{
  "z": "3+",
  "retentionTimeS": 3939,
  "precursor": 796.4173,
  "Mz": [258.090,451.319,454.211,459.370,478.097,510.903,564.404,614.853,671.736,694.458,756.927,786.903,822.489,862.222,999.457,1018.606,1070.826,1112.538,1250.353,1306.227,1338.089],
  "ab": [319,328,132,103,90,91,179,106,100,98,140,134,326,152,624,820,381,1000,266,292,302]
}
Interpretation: (+304.21)-SEEFSDLPC(+57.02)PVEEIK(+304.21)
Est. probability: 90%
Also possible: -
PTMs: a TMTpro tag on the N-terminus, carbamidomethylation on C9 and a TMTpro tag on K15 | Molecular formula: C93[13C]14H169N19[15N]4O35S | Bonds covered: 6 of 14 | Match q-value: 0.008 | From protein: Biorientation of chromosomes in cell division protein 1-like 1 (BOD1L1, Q8NFC6) | Position in protein: 277-291 | Organism: Homo sapiens | Measured neutral mass: 2386.230 Da
Peak assignments:
ion	m/z
int. PC(+57.02)	258.090
y1	451.319
int. PC(+57.02)PV	454.211
y2	564.404
y4	822.489
b6	999.457
y6	1018.606
b7	1112.538

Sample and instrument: Taxon: Homo sapiens. Sample details: run type: fraction series; extract: whole proteome (no phospho-enrichment); tmt channels: vehicle (DMSO) or ALK inhibitor (AL1), monoculture or coculture with fibroblasts, 4 replicates each; fraction: 06. The proteins underwent trypsin digestion. Tandem mass spectra were obtained on Q Exactive.